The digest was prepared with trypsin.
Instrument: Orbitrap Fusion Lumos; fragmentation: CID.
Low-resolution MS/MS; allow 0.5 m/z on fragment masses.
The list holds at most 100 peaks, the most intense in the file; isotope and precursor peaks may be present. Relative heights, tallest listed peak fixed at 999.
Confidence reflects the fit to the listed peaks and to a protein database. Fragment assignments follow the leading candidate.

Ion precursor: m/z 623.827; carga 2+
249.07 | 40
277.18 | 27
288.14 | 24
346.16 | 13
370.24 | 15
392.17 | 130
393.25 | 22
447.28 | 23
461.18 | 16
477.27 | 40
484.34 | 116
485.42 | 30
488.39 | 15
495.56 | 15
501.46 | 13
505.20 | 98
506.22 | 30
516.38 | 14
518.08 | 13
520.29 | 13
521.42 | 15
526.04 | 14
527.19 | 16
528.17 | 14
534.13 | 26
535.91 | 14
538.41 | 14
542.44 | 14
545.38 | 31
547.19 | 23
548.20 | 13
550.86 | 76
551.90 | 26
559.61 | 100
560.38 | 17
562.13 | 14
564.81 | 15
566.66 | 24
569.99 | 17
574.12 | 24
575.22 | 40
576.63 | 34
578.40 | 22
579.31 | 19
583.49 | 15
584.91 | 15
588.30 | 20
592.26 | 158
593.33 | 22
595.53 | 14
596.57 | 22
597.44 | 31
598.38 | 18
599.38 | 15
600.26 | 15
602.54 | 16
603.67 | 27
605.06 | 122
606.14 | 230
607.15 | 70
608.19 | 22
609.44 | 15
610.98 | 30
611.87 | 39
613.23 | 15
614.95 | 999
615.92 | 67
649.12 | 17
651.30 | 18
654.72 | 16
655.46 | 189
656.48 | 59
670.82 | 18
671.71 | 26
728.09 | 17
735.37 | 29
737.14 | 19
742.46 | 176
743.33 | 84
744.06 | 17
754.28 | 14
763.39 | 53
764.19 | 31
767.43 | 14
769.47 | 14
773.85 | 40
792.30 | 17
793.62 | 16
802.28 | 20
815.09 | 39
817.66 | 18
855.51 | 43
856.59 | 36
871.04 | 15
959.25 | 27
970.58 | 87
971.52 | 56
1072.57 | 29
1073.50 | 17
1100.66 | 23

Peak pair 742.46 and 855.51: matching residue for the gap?
A difference of 113.05 is observed; it matches leucine or isoleucine (L/I), residue mass 113.08.

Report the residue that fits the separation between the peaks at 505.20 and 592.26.
Gap: 87.06 | Match: serine (S) | Residue mass: 87.03

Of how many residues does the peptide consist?
The peptide is 11 residues long.

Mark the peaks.
249.07,a2
277.18,b2
288.14,y2
392.17,b3
393.25,b3 iso1
477.27,a4
484.34,y4
485.42,y4 iso1
505.20,b4
506.22,b4 iso1
592.26,b5
593.33,b5 iso1
614.95,p-18^2+
655.46,y6
656.48,y6 iso1
735.37,a7
742.46,y7
743.33,y7 iso1
763.39,b7
764.19,b7 iso1
855.51,y8
970.58,y9
971.52,y9 iso1
1072.57,b10
1073.50,b10 iso1

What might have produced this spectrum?
M[Dioxidation]IDLSGNPVLR, probability 90%

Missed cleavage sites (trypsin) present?
Count: 0.

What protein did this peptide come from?
CDP-diacylglycerol--inositol 3-phosphatidyltransferase (CDIPT, O14735, Homo sapiens), residues 122 to 132.

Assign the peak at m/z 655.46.
The ion y6 accounts for m/z 655.46: the last 6 residues (GNPVLR), charge 1+.